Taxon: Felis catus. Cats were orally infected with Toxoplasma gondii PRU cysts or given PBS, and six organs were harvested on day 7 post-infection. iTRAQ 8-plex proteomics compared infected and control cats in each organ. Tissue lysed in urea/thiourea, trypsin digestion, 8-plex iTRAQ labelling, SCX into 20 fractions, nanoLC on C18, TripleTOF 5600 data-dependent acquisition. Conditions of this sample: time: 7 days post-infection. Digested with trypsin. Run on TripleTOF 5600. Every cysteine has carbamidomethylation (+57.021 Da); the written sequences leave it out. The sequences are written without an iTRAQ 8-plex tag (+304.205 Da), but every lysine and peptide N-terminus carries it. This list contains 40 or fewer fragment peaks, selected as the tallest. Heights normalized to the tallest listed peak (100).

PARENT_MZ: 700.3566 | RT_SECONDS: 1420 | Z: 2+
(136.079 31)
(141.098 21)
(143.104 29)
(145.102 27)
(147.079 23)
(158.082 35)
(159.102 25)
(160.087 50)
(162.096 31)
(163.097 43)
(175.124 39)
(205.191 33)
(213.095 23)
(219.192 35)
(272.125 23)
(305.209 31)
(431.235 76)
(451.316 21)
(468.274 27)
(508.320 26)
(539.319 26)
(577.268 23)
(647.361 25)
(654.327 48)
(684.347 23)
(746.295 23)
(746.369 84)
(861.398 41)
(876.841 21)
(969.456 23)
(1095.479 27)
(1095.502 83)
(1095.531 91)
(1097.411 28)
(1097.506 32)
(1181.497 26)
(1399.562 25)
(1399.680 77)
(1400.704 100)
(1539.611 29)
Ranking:
1) YADLSDAANR [90%]
Mods: only the fixed ones
Explained intensity: 24%
Taxon: Felis catus
Order not shown by the fragments: L4-D6, A7-R10
Marked peaks: 136.08 Imm-Y | 305.21 cleaved tag | 431.24 y4 | 468.27 b1 | 539.32 b2 | 654.33 b3 | 746.37 y7 | 861.40 y8